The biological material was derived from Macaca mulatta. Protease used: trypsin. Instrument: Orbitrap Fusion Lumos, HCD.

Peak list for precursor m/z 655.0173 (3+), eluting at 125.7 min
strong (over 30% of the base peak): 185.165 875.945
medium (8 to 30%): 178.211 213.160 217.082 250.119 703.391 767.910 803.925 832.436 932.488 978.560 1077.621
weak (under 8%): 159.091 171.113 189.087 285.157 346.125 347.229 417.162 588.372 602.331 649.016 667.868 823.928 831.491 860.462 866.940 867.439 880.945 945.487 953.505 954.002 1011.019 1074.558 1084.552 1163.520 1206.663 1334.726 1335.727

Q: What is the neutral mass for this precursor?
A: In daltons, 1962.030, from (m/z − 1.00728) × 3.

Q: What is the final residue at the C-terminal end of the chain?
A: The residue is lysine (K).

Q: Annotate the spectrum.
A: y15^2 875.945, a2 185.165, b2 213.160, y13^2 767.910, y16^2 932.488, y6 703.391, y8 978.560, int SE 217.082, y14^2 832.436, y9 1077.621, y10 1206.663, y15-17^2 867.439, y7 831.491, y5 588.372, int SEE 346.125, y15-18^2 866.940, int SE-28 189.087, y3 347.229, precursor-18^3 649.016, y14-17^2 823.928, y11 isotope 1335.727, int SEEA 417.162, y11^2 667.868, y11 1334.726

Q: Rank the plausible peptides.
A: VLSEEAQEVFKDIQSLK (confidence 99%)

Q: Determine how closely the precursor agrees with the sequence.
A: m/z calculated: 655.0176. Resulting error: -0.5 ppm.

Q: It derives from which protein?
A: Apolipoprotein B-100 (APOB, F7CEU1), residues 4267 to 4283.